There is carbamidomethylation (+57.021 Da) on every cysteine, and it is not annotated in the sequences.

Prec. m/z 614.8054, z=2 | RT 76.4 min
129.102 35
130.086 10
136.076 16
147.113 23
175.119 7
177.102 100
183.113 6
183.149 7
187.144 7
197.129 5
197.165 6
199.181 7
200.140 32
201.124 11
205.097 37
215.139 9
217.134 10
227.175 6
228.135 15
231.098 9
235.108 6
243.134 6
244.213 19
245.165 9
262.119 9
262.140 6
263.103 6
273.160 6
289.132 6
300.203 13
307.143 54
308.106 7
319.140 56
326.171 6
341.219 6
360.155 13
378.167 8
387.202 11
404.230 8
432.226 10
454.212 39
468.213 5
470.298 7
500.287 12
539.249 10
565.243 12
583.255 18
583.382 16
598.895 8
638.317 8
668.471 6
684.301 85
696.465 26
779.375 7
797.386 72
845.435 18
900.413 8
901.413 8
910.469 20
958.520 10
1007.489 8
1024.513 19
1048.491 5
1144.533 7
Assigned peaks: 147.113 y1 +K, 307.143 y2 +C, 454.212 y3 +F, 583.255 y4 +E, 684.301 y5 +T, 797.386 y6 +L, 910.469 y7 +L, 1024.513 y8 +N, 205.097 b2 +GF, 319.140 b3 +N, 432.226 b4 +L, 129.102 y1-H2O, 130.086 y1-NH3, 289.132 y2-H2O, 565.243 y4-H2O, 779.375 y6-H2O, 1007.489 y8-NH3, 177.102 a2, 404.230 a4, 187.144 int. LT-CO, 197.129 int. LT-H2O, 199.181 int. LL-CO, 200.140 int. NL-CO, 215.139 int. LT, 227.175 int. LL, 228.135 int. NL, 231.098 int. TE, 262.119 int. FN, 308.106 int. FC, 341.219 int. NLL, 360.155 int. TEF-H2O, 378.167 int. TEF
Interpretation: GFNLLTEFCK (0.99)
Modifications: only the fixed ones
Chemical formula: C56H85N13O16S
Calculated mass: 1227.5958 Da
Mass error: +0.4 ppm
Share of listed intensity explained: 71%
Bonds covered: 8 of 9
Protein match: Uncharacterized protein (EHI_001980, C4M5L2)
Position in protein: 9-18
Organism: Entamoeba histolytica
Measured neutral mass: 1227.596 Da

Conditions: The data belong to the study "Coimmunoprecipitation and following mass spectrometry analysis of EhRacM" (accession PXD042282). This sample is of Entamoeba histolytica HM-1:IMSS origin. The sample: strain: HM-1:IMSS; material: trophozoites; genotype: HA-EhRacM overexpression; treatment: DSP crosslinking; medium: BIS medium; extract: anti-HA co-immunoprecipitation eluate. Proteolytic enzyme: trypsin. Spectra were acquired on Orbitrap Fusion Lumos.